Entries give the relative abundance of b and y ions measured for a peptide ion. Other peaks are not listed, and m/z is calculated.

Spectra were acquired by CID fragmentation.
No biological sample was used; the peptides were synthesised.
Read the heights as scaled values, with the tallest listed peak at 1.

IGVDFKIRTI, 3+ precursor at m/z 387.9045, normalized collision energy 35
524.811/1.00 [y9^2]
502.335/0.88 [y4]
496.300/0.68 [y8^2]
171.113/0.18 [b2]
270.181/0.14 [b3]
315.719/0.14 [y5^2]
446.766/0.09 [y7^2]
630.430/0.05 [y5]
389.251/0.04 [y3]
515.806/0.04 [b9^2]
251.671/0.02 [y4^2]

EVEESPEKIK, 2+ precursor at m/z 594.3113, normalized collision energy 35
701.419/1.00 [y6]
614.387/0.91 [y5]
959.504/0.82 [y8]
480.256/0.64 [y8^2]
830.462/0.64 [y7]
529.790/0.55 [y9^2]
1041.510/0.45 [b9]
388.292/0.27 [y3]
1058.573/0.27 [y9]
229.118/0.18 [b2]
260.197/0.18 [y2]
415.735/0.18 [y7^2]
800.331/0.18 [b7]
928.426/0.18 [b8]
464.717/0.09 [b8^2]
574.235/0.09 [b5]

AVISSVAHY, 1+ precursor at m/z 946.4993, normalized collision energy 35
765.425/1.00 [b8]
319.140/0.30 [y2]
390.177/0.28 [y3]
663.310/0.23 [y6]
628.366/0.16 [b7]
776.394/0.16 [y7]
576.278/0.09 [y5]
489.246/0.08 [y4]
557.329/0.06 [b6]
458.261/0.03 [b5]
371.229/0.02 [b4]
875.462/0.02 [y8]

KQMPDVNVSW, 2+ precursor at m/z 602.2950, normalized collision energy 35
912.461/1.00 [b8]
292.129/0.93 [y2]
999.493/0.54 [b9]
205.097/0.28 [y1]
816.389/0.23 [y7]
500.250/0.22 [b9^2]
699.349/0.21 [b6]
388.201/0.18 [b3]
505.241/0.10 [y4]
813.392/0.09 [b7]
456.734/0.08 [b8^2]
391.198/0.04 [y3]
485.254/0.04 [b4]
947.429/0.04 [y8]
257.161/0.01 [b2]

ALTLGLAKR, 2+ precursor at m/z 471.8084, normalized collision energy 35
379.748/1.00 [y7^2]
544.357/0.79 [y5]
758.488/0.45 [y7]
657.441/0.31 [y6]
286.176/0.22 [b3]
374.251/0.16 [y3]
436.290/0.15 [y8^2]
487.335/0.12 [y4]
185.128/0.11 [b2]
329.224/0.11 [y6^2]
175.119/0.08 [y1]
272.682/0.05 [y5^2]
303.214/0.05 [y2]
456.282/0.04 [b5]
640.403/0.03 [b7]
399.260/0.02 [b4]
569.366/0.02 [b6]
768.498/0.02 [b8]

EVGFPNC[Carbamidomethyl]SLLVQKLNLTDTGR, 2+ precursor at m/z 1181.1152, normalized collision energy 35
965.015/1.00 [y17^2]
1145.627/0.54 [y10]
1067.060/0.45 [y19^2]
1116.594/0.36 [y20^2]
1244.696/0.35 [y11]
1017.569/0.33 [y9]
776.390/0.30 [y7]
1357.780/0.30 [y12]
889.474/0.29 [y8]
1929.022/0.22 [y17]
1117.535/0.13 [b10]
1038.549/0.12 [y18^2]
1216.603/0.11 [b11]
1557.896/0.11 [y14]
549.263/0.10 [y5]
662.347/0.10 [y6]
1470.864/0.10 [y13]
1585.841/0.09 [b14]
859.467/0.07 [y15^2]
1717.927/0.07 [y15]
1699.884/0.06 [b15]
1812.968/0.06 [b16]
333.188/0.05 [y3]
957.511/0.05 [b17^2]
1004.451/0.05 [b9]
1344.662/0.05 [b12]
1472.757/0.05 [b13]
448.215/0.04 [y4]
916.488/0.04 [y16^2]
1094.059/0.04 [b20^2]
1831.969/0.04 [y16]
804.334/0.03 [b7]
1065.549/0.03 [b19^2]
573.317/0.02 [y10^2]
779.452/0.02 [y14^2]
793.424/0.02 [b14^2]
850.445/0.02 [b15^2]
891.367/0.02 [b8]
906.987/0.02 [b16^2]
644.304/0.01 [b6]
1914.015/0.01 [b17]